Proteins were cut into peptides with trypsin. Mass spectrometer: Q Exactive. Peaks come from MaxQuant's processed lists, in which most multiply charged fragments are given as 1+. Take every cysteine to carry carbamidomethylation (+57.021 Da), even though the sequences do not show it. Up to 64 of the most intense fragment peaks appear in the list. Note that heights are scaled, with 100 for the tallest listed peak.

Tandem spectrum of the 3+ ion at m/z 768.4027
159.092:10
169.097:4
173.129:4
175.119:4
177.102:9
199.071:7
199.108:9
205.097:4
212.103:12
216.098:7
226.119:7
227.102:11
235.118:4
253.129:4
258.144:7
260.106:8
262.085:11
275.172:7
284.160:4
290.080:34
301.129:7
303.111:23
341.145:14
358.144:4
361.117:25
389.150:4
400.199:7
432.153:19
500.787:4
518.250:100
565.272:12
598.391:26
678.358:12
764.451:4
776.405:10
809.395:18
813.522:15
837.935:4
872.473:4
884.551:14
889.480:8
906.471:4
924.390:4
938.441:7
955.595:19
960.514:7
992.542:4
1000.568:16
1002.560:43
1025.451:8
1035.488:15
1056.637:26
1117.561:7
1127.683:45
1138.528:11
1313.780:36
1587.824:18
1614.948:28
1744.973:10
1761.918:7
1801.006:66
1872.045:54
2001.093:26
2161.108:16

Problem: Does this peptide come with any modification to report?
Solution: Yes. Modification entry: carbamylation on the N-terminus.

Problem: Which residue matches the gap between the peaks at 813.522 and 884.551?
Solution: Between the peaks lies a gap of 71.029, matching alanine (A), for which the residue mass is 71.037.

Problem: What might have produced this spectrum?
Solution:
- (+43.01)-VCEAGESTLSVATAASKPLIQK (high)

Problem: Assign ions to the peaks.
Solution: 258.144 y(2)-NH3 | 262.085 internal CE-CO | 275.172 y(2) | 290.080 internal CE | 303.111 b(2) | 361.117 internal CEA | 432.153 b(3) | 598.391 y(5) | 764.451 y(15)^2+ | 813.522 y(7) | 884.551 y(8) | 955.595 y(9) | 992.542 y(20)-NH3^2+ | 1056.637 y(10) | 1127.683 y(11) | 1313.780 y(13) | 1614.948 y(16) | 1801.006 y(18) | 1872.045 y(19) | 2001.093 y(20) | 2161.108 y(21)

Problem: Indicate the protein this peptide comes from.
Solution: Perilipin (NEMVEDRAFT_v1g237612, A7SZB9), residues 60 to 81.